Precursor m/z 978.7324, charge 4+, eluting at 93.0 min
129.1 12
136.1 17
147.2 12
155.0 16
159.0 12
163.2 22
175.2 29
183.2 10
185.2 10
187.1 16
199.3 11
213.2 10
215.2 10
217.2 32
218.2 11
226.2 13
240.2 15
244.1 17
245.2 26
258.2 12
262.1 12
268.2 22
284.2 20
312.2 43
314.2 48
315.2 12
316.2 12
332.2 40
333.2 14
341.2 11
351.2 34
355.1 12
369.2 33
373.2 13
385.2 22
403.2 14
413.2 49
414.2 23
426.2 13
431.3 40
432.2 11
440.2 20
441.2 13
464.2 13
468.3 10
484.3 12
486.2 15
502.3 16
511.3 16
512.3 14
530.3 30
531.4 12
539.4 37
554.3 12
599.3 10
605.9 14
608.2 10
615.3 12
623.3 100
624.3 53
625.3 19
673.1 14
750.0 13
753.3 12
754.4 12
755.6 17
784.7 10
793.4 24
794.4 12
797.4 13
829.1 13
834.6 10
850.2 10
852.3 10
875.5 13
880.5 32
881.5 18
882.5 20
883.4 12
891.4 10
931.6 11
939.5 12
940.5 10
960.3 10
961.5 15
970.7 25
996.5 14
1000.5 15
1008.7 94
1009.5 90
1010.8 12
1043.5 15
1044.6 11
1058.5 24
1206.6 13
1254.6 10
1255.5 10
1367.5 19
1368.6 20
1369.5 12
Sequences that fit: {"GGEELETLC(cam)HAGIPFSVVPGITAASGC(cam)SAYSGIPLTHR": "99%"}
Modifications: carbamidomethylation on C9 and carbamidomethylation on C27 | Elemental formula: C170H267N47O55S2 | Calculated monoisotopic mass: 3910.8982 Da | Share of listed intensity explained: 35%
Fragment matches: y1 (175.2); y2 (312.2); y3 (413.2); y5 (623.3); y6 2+ (369.2); y7 (793.4); y8 (880.5); y9 (1043.5); y14 2+ (753.3); y18 2+ (931.6); y19 2+ (960.3); y20 2+ (1008.7); b3 (244.1); b4 (373.2); b5 (486.2); b6 (615.3); b11 2+ (599.3); b12 (1254.6); b13 (1367.5); b4-H2O (355.1); Y immonium (136.1); y5 iso1 (624.3); y7 iso1 (794.4); y8 iso1 (881.5); y9 iso1 (1044.6); b12 iso1 (1255.5)

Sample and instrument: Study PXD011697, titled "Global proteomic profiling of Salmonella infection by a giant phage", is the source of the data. Origin (species): Salmonella phage SPN3US. Sample details: material: cells; medium: M9CA medium with glucose. The protease used was trypsin. The measurements were made on Orbitrap Fusion Lumos. Fragment masses are of low resolution, good to about 0.5 m/z.